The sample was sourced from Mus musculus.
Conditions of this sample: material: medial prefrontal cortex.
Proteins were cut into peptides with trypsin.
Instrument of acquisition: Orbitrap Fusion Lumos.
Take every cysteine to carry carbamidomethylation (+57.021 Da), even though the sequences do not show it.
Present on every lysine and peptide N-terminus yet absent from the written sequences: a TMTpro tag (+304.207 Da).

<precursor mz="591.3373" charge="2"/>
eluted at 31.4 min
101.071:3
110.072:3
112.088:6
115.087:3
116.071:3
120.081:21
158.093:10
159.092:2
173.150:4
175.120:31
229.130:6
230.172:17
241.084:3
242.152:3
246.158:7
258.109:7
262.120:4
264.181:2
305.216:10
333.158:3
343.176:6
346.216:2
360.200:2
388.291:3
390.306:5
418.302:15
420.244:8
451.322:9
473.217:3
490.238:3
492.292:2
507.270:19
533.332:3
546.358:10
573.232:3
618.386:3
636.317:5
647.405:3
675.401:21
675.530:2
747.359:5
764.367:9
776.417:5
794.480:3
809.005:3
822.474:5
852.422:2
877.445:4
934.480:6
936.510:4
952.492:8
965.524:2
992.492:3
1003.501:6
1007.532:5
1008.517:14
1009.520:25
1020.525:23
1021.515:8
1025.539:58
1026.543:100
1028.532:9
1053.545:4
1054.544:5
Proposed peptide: LQEFNAR (99%)
Modifications: only the fixed ones
Theoretical neutral mass: 1180.6525 Da
Mass error: +6.4 ppm
Share of listed intensity explained: 35%
Bond coverage: 6 of 6
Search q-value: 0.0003
Species: Mus musculus
Stretches of unproven order: none
Explained peaks:
y1	175.120
y2	246.158
y3	360.200
y4	507.270
y5	636.317
y6	764.367
b1	418.302
b2	546.358
b3	675.401
b4	822.474
b5	936.510
y1-NH3	158.093
y2-NH3	229.130
y3-NH3	343.176
y4-NH3	490.238
a1	390.306
a3	647.405
a4	794.480
internal FNA	333.158
imm Q	101.071
imm R-NH3	112.088
imm F	120.081
cleaved tag	305.216